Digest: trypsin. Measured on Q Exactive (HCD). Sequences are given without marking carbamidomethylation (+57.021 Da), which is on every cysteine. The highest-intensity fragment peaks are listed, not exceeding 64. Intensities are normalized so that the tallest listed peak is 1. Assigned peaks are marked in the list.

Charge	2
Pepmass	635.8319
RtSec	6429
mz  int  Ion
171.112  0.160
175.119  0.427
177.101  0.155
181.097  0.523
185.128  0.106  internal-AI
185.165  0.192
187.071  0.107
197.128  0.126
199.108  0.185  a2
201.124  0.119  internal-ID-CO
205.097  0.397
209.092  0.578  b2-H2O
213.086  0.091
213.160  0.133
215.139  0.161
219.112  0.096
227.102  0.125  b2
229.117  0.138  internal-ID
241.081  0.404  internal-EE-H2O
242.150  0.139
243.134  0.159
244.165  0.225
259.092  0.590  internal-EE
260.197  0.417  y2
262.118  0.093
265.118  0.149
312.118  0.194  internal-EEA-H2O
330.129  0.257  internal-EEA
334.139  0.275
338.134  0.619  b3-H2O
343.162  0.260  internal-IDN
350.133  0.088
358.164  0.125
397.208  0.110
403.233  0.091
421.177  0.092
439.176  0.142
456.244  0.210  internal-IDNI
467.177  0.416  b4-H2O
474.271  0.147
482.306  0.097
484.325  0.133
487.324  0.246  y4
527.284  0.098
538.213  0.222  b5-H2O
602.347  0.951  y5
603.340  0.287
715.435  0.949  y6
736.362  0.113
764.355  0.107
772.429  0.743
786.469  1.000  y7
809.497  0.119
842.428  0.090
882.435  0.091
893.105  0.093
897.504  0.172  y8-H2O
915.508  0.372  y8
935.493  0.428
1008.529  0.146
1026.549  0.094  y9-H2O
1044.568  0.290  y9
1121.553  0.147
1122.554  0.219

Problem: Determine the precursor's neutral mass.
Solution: Taking the proton mass 1.00728 off the m/z and then multiplying by 2 gives 1269.649 Da.

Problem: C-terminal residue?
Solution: Lysine (K).

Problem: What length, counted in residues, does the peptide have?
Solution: 11 residues in total.

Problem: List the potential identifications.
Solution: EPEEAIDNILK
Estimated probability: 0.99

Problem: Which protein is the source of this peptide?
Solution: Probable inorganic carbon transporter subunit DabA (dabA, O67026), residues 228 to 238.

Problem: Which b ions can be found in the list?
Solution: b2.

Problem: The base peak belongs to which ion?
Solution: m/z 786.469 represents y7, namely the last 7 residues (AIDNILK), charge 1+.